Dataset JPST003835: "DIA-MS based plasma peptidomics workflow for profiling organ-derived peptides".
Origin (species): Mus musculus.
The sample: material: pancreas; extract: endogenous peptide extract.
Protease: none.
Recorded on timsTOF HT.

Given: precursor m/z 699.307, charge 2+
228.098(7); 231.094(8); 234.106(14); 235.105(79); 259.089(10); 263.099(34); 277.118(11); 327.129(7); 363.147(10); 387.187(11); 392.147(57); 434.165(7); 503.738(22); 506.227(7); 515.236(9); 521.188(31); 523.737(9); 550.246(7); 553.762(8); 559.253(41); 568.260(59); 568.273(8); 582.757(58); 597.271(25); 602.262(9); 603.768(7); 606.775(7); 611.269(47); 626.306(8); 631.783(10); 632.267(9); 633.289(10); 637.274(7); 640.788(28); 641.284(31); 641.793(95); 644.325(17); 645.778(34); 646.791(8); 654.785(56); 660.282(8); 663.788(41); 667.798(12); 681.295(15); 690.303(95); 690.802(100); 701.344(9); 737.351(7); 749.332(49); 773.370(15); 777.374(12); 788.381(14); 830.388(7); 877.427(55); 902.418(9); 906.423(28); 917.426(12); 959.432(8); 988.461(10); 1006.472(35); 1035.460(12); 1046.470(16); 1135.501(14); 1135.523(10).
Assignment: DFEEKKEEEGSA
Confidence: almost certain, 99%
Could also be: -
Monoisotopic mass: 1396.5994 Da
Cleavages seen: 11 of 11
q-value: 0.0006
Source protein: Chromogranin-A (Chga, P26339)
Location: 420-431
Protein's organism: Mus musculus
Observed mass: 1396.599 Da
Order not shown by the fragments: none
Matched peaks: 234.106 -> y_3 | 363.147 -> y_4 | 749.332 -> y_7 | 877.427 -> y_8 | 1006.472 -> y_9 | 503.738 -> y_9^2 | 1135.501 -> y_10 | 568.260 -> y_10^2 | 641.793 -> y_11^2 | 263.099 -> b_2 | 392.147 -> b_3 | 521.188 -> b_4 | 777.374 -> b_6 | 906.423 -> b_7 | 1035.460 -> b_8 | 582.757 -> b_9^2 | 611.269 -> b_10^2 | 654.785 -> b_11^2 | 988.461 -> y_9-H2O | 559.253 -> y_10-H2O^2 | 633.289 -> y_11-NH3^2 | 602.262 -> b_10-H2O^2 | 645.778 -> b_11-H2O^2 | 235.105 -> a_2 | 690.303 -> prec-H2O^2 | 690.802 -> prec-NH3^2 | 277.118 -> int. FE | 387.187 -> int. EEK